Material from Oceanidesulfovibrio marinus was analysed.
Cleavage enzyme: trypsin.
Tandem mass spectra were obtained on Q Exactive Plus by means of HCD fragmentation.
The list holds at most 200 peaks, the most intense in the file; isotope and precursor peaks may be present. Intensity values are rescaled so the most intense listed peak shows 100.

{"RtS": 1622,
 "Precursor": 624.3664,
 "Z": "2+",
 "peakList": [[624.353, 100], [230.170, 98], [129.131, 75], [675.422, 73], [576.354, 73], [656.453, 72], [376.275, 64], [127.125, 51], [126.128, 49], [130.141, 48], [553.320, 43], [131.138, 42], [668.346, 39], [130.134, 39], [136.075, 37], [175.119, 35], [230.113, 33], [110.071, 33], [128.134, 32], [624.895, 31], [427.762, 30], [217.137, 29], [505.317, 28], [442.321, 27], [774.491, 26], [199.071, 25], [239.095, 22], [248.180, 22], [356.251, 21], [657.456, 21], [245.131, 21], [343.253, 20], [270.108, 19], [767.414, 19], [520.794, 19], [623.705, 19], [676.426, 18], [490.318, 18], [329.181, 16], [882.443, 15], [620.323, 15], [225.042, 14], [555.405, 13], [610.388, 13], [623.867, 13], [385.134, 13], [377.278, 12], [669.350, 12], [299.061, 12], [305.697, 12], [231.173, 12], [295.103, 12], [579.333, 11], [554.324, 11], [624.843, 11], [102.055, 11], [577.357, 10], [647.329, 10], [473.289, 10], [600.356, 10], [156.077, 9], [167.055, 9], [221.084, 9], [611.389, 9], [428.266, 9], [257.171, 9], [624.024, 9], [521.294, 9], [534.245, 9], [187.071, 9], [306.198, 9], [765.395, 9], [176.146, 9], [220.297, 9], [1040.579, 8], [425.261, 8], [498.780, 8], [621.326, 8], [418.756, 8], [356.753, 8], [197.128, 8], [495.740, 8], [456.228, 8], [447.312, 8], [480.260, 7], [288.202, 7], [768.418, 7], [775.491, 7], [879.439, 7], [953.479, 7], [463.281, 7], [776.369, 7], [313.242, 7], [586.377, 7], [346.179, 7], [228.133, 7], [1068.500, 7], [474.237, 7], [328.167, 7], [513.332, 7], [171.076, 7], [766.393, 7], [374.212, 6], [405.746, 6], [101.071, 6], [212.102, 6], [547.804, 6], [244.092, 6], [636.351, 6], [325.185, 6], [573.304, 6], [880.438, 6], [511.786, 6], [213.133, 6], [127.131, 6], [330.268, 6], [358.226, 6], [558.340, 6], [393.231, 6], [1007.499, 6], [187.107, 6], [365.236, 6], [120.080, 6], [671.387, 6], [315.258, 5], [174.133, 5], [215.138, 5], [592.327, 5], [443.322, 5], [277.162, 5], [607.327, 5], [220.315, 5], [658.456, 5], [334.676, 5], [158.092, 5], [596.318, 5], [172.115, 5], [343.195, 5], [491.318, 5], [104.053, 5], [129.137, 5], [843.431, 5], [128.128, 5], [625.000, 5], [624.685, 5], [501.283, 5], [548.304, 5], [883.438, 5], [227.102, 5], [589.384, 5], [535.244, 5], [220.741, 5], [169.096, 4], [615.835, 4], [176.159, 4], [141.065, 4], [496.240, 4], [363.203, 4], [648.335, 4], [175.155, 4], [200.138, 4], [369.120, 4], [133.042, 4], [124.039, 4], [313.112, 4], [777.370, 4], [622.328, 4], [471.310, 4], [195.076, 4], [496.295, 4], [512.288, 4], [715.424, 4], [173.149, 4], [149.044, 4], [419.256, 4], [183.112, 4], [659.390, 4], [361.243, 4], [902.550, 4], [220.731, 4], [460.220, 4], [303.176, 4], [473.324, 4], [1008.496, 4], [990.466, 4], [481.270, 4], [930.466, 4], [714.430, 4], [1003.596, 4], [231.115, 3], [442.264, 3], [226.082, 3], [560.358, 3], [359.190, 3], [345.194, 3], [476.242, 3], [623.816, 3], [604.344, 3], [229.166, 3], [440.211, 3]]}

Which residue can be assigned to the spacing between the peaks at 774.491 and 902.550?
Spacing 128.059 -> glutamine (Q), residue mass 128.059.

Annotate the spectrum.
* 101.07 = imm(Q)
* 102.06 = imm(E)
* 104.05 = imm(M)
* 126.13 = reporter ion
* 127.13 = reporter ion
* 127.13 = reporter ion
* 128.13 = reporter ion
* 128.13 = reporter ion
* 129.13 = reporter ion
* 129.14 = reporter ion
* 130.13 = reporter ion
* 130.14 = reporter ion
* 131.14 = reporter ion
* 217.14 = a2
* 230.17 = whole tag
* 231.17 = whole tag isotope
* 245.13 = b2
* 325.19 = internal-LTQ-H2O
* 328.17 = b3-H2O
* 329.18 = internal-TQV
* 343.20 = internal-LTQ
* 346.18 = b3
* 376.28 = y1
* 377.28 = y1 isotope
* 442.26 = internal-LTQV
* 456.23 = b4-H2O
* 474.24 = b4
* 505.32 = y2
* 558.34 = y3-H2O
* 573.30 = b5
* 576.35 = y3
* 577.36 = y3 isotope
* 675.42 = y4
* 676.43 = y4 isotope
* 774.49 = y5
* 775.49 = y5 isotope
* 902.55 = y6
* 1003.60 = y7

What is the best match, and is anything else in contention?
MLTQVVAEK(tmt) (99%)

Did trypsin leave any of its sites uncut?
None present.

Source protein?
Tetratricopeptide repeat-containing protein (E8L03_15715, A0ABX6NJ99), residues 396 to 404 (not unique: other genes encoding it, 1).